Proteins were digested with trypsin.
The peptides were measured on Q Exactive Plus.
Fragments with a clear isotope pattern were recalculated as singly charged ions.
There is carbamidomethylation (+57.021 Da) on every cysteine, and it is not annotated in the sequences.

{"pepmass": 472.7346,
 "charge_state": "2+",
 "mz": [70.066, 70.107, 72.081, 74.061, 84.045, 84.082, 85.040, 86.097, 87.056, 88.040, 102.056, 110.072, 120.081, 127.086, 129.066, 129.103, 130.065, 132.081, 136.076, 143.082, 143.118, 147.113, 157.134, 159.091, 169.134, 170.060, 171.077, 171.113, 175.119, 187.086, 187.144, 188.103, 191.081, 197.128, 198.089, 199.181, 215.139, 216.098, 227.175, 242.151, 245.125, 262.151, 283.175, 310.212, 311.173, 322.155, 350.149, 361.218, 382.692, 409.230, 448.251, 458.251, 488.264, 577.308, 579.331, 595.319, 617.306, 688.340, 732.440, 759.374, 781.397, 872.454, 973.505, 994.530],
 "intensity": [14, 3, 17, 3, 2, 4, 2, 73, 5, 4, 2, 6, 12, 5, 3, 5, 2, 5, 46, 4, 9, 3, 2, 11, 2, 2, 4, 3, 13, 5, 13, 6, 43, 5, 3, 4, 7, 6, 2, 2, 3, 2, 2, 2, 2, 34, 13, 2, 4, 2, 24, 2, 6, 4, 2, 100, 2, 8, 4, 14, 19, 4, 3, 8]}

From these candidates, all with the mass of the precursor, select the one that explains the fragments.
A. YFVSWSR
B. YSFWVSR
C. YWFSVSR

Answer C: YWFSVSR. Count the b and y ions that match: 3 for A, 4 for B and 7 for C.

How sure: 99%
Peak identities: 175.119 y_1, 262.151 y_2, 361.218 y_3, 448.251 y_4, 595.319 y_5, 781.397 y_6, 350.149 b_2, 245.125 y_2-NH3, 577.308 y_5-H2O, 382.692 y_6-NH3++, 322.155 a_2, 72.081 immonium V, 120.081 immonium F, 136.076 immonium Y, 159.091 immonium W